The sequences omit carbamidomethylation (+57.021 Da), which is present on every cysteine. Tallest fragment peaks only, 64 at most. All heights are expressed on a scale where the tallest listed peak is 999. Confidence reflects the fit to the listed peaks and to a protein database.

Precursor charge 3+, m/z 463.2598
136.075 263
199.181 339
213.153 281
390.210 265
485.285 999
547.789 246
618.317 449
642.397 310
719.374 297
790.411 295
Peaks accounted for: y(3)+ +SQR at 390.210, y(5)+ +DI at 618.317, y(6)+ +T at 719.374, y(7)+ +A at 790.411, b(5)+ at 485.285
Match: RAGTVIATDISQR
How sure: probable, 90%
Lower-ranked matches: none found
Mods: none
Formula: C57H102N20O20
Error: -0.3 ppm
Explained intensity: 62%
Backbone bonds with an ion: 5 of 12
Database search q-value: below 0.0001
Order not fixed by the main ion series: R1-V5, D9-I10, S11-R13

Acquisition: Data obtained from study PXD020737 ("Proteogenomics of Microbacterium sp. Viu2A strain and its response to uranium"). The sample originates from Microbacterium sp. The proteins had been digested by trypsin. What were the spectra measured on? Q Exactive HF.